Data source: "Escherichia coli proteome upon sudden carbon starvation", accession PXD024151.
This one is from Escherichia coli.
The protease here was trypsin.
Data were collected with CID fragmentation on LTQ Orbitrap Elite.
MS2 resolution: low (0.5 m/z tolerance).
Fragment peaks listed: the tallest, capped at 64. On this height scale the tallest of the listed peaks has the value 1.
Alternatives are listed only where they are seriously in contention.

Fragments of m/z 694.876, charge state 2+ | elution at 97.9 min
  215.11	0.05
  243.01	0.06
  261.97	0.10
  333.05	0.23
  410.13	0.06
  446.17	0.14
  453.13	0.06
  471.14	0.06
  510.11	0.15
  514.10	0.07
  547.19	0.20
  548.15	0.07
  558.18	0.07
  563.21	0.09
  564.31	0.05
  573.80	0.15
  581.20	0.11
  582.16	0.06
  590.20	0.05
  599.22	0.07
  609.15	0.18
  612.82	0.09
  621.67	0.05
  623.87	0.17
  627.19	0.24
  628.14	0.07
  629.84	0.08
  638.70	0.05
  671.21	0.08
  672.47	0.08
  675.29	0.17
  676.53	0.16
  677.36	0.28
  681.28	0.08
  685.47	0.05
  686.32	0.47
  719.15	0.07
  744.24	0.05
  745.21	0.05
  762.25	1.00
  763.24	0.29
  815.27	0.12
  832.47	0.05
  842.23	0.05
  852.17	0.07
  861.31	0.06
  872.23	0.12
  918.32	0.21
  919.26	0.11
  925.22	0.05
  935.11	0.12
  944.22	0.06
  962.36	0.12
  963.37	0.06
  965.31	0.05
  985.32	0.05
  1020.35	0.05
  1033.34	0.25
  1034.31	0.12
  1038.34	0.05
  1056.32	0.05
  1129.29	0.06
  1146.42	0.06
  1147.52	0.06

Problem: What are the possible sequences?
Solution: ELLDGVSQTLASR
Match probability: 0.99
Alternative assignments: none

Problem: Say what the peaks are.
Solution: y7 (762.25); y7 13C (763.24); y10 (1033.34); b6 (627.19); y3 (333.05); y9 (918.32); y5 (547.19); b6-H2O (609.15); y6 (675.29); y11 2+ (573.80); b5-H2O (510.11); y4 (446.17); y10 13C (1034.31); y9 13C (919.26); y2 (261.97); a6 (599.22); b6 13C (628.14); y5 13C (548.15); b4-H2O (453.13); y8 (861.31); b2 (243.01); y11 (1146.42); b4 (471.14); y7-H2O (744.24); b10 (1056.32); a2 (215.11); b8 (842.23); b10-H2O (1038.34)

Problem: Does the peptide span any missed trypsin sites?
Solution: None were missed.

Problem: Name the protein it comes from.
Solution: Cell shape-determining protein MreC (mreC, P16926), residues 58 to 70.

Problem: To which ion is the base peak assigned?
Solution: The m/z 762.25 peak is y7, meaning the last 7 residues (SQTLASR), charge 1+.